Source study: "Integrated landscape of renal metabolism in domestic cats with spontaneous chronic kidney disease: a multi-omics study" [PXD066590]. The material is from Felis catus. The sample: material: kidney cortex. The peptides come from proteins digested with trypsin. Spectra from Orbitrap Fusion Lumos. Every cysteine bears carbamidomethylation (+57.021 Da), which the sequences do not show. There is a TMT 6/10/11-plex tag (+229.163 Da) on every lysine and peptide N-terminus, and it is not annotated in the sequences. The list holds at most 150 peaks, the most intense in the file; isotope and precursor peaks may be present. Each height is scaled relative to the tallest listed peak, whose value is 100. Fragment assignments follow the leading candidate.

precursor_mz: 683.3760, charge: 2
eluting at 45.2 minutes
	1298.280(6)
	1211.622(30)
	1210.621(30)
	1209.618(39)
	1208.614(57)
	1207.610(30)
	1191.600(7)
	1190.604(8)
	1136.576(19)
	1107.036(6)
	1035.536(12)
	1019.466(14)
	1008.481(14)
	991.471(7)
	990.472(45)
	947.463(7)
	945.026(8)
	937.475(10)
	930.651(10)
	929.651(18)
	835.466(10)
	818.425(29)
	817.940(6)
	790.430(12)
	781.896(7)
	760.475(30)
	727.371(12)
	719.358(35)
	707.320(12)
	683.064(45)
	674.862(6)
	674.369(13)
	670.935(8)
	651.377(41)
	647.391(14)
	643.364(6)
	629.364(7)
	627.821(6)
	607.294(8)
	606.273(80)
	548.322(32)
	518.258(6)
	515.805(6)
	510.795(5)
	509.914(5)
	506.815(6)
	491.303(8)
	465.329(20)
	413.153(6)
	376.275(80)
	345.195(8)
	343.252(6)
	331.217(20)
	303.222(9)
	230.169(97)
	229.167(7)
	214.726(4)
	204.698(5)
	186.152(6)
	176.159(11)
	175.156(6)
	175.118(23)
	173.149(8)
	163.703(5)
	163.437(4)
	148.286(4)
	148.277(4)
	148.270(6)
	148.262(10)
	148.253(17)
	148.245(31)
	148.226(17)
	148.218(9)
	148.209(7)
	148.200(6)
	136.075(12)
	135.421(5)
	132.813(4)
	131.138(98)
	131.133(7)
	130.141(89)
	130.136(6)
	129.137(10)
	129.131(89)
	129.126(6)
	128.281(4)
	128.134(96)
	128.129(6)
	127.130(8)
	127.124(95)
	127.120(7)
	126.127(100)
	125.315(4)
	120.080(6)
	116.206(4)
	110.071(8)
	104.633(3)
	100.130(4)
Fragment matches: y1 +K (376.28), y2 +D (491.30), y3 +G (548.32), y4 +V (647.39), y5 +L (760.48), y7 +CD (1035.54), b1 +T (331.22), b3 +CD (606.27), b4 +L (719.36), b5 +V (818.43), b7 +GD (990.47), a1 (303.22), a5 (790.43), parent-18^2 (674.37), parent-17^2 (674.86), cleaved tag (230.17), reporter (126.13), reporter (127.12), reporter (127.12), reporter (127.13), reporter (128.13), reporter (128.13), reporter (129.13), reporter (129.13), reporter (129.14), reporter (130.14), reporter (130.14), reporter (131.13), reporter (131.14), b7 13C (991.47)
Possible peptides: {"TCDLVGDK": "99%"}
Molecular formula: C52[13C]8H102N12[15N]2O19S | Theoretical neutral mass: 1364.7375 Da | Matched intensity: 59% | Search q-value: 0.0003 | Observed mass: 1364.737 Da | Order not shown by the fragments: C2-D3